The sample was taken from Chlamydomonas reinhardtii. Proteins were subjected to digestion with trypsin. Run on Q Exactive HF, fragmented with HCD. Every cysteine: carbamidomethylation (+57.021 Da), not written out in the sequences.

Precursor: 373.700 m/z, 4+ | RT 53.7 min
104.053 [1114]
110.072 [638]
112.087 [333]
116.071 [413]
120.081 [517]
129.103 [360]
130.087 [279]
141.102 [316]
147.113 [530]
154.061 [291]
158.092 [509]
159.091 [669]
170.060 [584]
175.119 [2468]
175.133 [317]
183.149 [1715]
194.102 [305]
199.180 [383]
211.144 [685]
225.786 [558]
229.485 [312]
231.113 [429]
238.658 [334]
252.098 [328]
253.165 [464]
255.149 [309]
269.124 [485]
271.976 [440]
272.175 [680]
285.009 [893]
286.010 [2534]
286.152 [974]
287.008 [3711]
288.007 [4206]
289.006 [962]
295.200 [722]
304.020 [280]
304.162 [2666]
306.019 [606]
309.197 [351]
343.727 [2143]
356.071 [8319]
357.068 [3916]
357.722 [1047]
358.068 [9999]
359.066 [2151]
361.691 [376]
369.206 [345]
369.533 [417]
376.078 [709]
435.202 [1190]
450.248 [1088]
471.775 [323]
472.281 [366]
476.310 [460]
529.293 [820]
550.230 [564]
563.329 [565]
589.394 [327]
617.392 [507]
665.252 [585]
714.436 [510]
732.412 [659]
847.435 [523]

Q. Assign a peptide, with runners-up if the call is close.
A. PLLRPHLDDMER (confident)

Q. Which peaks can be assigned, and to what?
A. [(104.053, "imm. M"), (110.072, "imm. H"), (112.087, "imm. R-NH3"), (158.092, "y1-NH3"), (175.119, "y1"), (183.149, "a2"), (211.144, "b2"), (286.152, "y2-H2O"), (304.162, "y2"), (357.722, "b6 2+"), (435.202, "y3"), (471.775, "b8 2+"), (472.281, "b8 2+ M+1"), (529.293, "b9 2+"), (550.230, "y4"), (665.252, "y5"), (714.436, "b6")]